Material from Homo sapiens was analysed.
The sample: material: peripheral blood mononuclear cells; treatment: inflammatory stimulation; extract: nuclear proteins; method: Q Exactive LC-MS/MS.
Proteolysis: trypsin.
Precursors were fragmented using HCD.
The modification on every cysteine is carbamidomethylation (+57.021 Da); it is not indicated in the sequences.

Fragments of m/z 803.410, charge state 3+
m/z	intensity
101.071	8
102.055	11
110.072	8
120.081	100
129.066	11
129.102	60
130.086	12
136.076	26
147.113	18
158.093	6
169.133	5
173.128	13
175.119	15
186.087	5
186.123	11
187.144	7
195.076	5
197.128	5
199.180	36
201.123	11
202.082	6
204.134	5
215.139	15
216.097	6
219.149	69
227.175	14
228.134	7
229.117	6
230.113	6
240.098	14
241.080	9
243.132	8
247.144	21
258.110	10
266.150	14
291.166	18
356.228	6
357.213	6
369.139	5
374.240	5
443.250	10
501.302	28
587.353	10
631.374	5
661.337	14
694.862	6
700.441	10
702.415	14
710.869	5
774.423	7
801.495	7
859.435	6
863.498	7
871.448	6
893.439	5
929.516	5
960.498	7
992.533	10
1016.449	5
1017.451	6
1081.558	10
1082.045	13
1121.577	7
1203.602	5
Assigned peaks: [(147.113, "y1"), (204.134, "y2"), (291.166, "y3"), (501.302, "y5"), (661.337, "y6"), (774.423, "y7"), (960.498, "y8"), (694.862, "y12++"), (1081.558, "y19++"), (247.144, "b2"), (129.102, "y1-H2O"), (130.086, "y1-NH3"), (186.123, "y2-H2O"), (871.448, "y15-NH3++"), (219.149, "a2"), (101.071, "Imm-Q"), (102.055, "Imm-E"), (120.081, "Imm-F")]
Call: FVTSNTQELGKDKWLCPLSGK, 90%
PTMs: only the fixed ones; Matched intensity: 49%; Bonds covered: 9 of 20; Protein: Serrate RNA effector molecule homolog (SRRT, Q9BXP5); Protein positions: 700-720; Stretches of unproven order: F1-V2, T3-L9, G10-K13, P17-L18